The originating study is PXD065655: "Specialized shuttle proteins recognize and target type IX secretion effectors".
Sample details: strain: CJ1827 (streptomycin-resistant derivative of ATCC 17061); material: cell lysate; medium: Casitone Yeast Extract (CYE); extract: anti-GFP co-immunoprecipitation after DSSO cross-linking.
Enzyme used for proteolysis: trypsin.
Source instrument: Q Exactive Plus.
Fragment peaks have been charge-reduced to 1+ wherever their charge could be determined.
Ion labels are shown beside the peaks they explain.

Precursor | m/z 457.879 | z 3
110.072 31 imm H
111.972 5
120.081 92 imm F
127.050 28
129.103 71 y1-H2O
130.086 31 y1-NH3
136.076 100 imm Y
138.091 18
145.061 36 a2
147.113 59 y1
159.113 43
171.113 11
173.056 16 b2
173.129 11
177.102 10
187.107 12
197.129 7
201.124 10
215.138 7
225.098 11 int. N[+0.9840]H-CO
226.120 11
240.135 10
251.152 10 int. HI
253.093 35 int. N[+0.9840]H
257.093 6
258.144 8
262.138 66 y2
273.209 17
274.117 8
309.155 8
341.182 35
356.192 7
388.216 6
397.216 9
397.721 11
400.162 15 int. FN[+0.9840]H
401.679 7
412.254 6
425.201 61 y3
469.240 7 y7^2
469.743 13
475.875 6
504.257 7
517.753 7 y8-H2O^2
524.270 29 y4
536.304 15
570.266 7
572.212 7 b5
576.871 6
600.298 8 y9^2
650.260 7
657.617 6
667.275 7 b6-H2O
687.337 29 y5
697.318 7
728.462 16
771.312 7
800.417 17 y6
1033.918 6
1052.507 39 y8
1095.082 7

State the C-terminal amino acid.
The residue is lysine (K).

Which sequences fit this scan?
DGFN[+0.9840]HIYVYDK
Match confidence: good

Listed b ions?
b2 and b5.

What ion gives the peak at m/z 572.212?
m/z 572.212 represents b5, namely the first 5 residues (DGFNH), charge 1+.

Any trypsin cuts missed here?
None present.